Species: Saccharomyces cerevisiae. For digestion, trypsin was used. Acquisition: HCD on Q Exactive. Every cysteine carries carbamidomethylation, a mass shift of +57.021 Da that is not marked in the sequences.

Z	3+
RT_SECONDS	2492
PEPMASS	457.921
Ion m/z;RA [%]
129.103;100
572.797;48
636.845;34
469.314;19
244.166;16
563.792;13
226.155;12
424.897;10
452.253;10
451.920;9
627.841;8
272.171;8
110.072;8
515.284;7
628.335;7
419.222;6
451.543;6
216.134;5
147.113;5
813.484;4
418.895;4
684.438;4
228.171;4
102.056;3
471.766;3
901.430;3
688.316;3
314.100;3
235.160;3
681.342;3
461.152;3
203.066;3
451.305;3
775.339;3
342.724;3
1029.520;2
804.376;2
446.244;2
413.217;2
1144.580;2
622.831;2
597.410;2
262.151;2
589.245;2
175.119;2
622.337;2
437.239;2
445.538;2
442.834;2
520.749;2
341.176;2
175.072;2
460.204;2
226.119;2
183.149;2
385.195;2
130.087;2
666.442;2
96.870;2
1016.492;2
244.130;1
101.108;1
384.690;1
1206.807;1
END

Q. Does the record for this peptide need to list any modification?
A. The answer is no.

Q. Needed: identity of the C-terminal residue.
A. Lysine, i.e. K.

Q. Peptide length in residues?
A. Residues: 12.

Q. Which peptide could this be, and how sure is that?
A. VKDSEESKPKPK - very high

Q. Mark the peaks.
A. 101.108 immonium K, 102.056 immonium E, 129.103 y1-H2O, 130.087 y1-NH3, 147.113 y1, 175.072 int(DS-CO), 203.066 int(DS), 216.134 int(SK), 226.155 y2-H2O, 228.171 b2, 235.160 y4^2+, 244.130 int(KD), 244.166 y2, 342.724 y6^2+, 424.897 y11^3+, 451.305 y4-H2O, 451.920 prec-H2O^3+, 452.253 prec-H2O^3+ iso1, 460.204 int(KDSE), 461.152 int(DSEE), 469.314 y4, 471.766 y8^2+, 515.284 y9^2+, 563.792 y10-H2O^2+, 572.797 y10^2+, 597.410 y5, 627.841 y11-H2O^2+, 628.335 y11-NH3^2+, 636.845 y11^2+, 684.438 y6, 688.316 b6, 813.484 y7, 1144.580 y10